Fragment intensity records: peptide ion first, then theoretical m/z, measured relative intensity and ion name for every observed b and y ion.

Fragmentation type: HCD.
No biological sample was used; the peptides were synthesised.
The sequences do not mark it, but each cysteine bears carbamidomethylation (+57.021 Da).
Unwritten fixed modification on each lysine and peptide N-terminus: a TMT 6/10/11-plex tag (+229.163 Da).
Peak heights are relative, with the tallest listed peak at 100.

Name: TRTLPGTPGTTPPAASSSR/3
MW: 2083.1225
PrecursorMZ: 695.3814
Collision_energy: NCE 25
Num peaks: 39
175.119 7 y1
262.151 1 y2
294.687 4 b3 2+
331.218 2 b1
338.175 6 y7 2+
351.229 5 b4 2+
386.701 96 y8 2+
399.755 2 b5 2+
428.266 4 b6 2+
436.215 2 y4
437.225 7 y9 2+
478.790 28 b7 2+
507.252 3 y5
527.316 2 b8 2+
555.827 12 b9 2+
564.786 48 y12 2+
578.289 3 y6
606.351 33 b10 2+
615.310 2 y13 2+
656.875 94 b11 2+
675.342 36 y7
692.347 6 y15 2+
701.451 5 b4
705.401 2 b12 2+
772.395 100 y8
789.446 4 b14 2+
824.965 6 b15 2+
855.525 3 b6
868.481 2 b16 2+
873.442 14 y9
955.513 2 b18 2+
956.573 35 b7
974.490 6 y10
1031.512 9 y11
1110.647 4 b9
1128.564 19 y12
1211.695 3 b10
1312.742 16 b11
1383.686 2 y15

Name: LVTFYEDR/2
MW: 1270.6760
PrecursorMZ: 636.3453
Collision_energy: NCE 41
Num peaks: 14
175.119 100 y1
290.146 47 y2
343.254 54 b1
419.188 4 y3
442.323 30 b2
543.370 45 b3
582.252 6 y4
690.439 31 b4
729.320 7 y5
830.368 12 y6
853.502 9 b5
929.436 15 y7
982.545 4 b6
1097.572 7 b7

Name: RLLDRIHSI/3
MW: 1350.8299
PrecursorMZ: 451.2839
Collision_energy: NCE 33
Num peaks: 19
110.071 80 H immonium
132.102 21 y1
193.639 24 b1 2+
219.134 50 y2
250.181 5 b2 2+
306.723 5 b3 2+
313.193 2 y5 2+
356.193 17 y3
364.237 100 b4 2+
386.271 6 b1
442.287 47 b5 2+
498.829 10 b6 2+
567.359 34 b7 2+
610.875 17 b8 2+
625.378 25 y5
727.466 10 b4
740.405 7 y6
853.489 6 y7
966.573 7 y8

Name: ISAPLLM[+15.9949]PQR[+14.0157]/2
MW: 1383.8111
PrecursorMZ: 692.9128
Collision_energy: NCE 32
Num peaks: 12
189.135 42 y1
343.254 100 b1
414.246 22 y3
430.286 59 b2
501.323 93 b3
711.460 45 b5
824.544 53 b6
884.502 42 y7
955.539 15 y8
971.580 54 b7
1042.571 65 y9
1196.691 11 b9

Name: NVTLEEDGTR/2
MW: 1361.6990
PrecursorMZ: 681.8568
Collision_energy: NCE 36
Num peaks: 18
175.119 25 y1
276.167 1 y2
333.188 100 y3
344.213 27 b1
443.282 20 b2
448.215 14 y4
544.329 20 b3
577.258 11 y5
657.413 18 b4
706.300 5 y6
786.456 23 b5
819.384 9 y7
915.498 14 b6
920.432 18 y8
1019.500 13 y9
1030.525 47 b7
1087.547 4 b8
1188.595 6 b9

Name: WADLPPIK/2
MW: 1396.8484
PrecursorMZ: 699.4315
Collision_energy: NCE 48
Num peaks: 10
376.276 43 y1
416.250 26 b1
487.287 15 b2
489.360 7 y2
586.413 35 y3
602.314 100 b3
683.465 32 y4
715.398 8 b4
796.549 2 y5
812.450 2 b5

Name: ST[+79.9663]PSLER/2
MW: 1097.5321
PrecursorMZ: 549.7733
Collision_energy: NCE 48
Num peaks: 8
175.119 100 y1
301.169 2 y5 2+
304.162 8 y2
317.202 21 b1
417.246 6 y3
498.216 3 b2
504.278 5 y4
601.330 45 y5

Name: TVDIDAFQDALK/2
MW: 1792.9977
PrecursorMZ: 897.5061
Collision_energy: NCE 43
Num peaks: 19
331.218 48 b1
376.276 53 y1
430.286 17 b2
489.360 18 y2
545.313 100 b3
560.397 42 y3
658.397 12 b4
675.424 11 y4
773.424 61 b5
803.482 6 y5
844.461 24 b6
950.551 5 y6
991.530 8 b7
1021.588 8 y7
1119.588 3 b8
1136.615 4 y8
1234.615 12 b9
1249.699 4 y9
1305.652 3 b10

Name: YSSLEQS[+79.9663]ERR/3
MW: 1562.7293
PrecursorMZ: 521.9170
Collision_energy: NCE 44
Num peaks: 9
166.114 26 y2 2+
175.119 100 y1
230.635 4 y3 2+
331.220 9 y2
393.234 25 b1
480.266 33 b2
567.298 87 b3
680.382 22 b4
809.424 7 b5

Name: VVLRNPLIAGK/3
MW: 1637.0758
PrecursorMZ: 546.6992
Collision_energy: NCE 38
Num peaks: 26
329.239 18 b1
349.250 49 b4 2+
376.276 11 y1
406.271 42 b5 2+
414.281 3 y6 2+
428.307 20 b2
433.297 53 y2
454.798 11 b6 2+
504.334 100 y3
511.340 35 b7 2+
541.391 17 b3
549.353 5 y8 2+
567.882 23 b8 2+
603.400 10 b9 2+
605.895 7 y9 2+
617.418 68 y4
631.911 2 b10 2+
655.430 26 y10 2+
697.492 4 b4
730.502 9 y5
811.535 3 b5
827.555 32 y6
941.598 9 y7
1021.672 3 b7
1134.756 4 b8
1205.793 2 b9

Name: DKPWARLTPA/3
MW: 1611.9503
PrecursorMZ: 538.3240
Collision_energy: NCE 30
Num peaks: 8
187.108 100 y2
345.197 40 b1
351.731 70 b2 2+
493.297 20 b4 2+
528.816 20 b5 2+
634.887 40 y9 2+
713.932 10 b8 2+
911.510 20 y8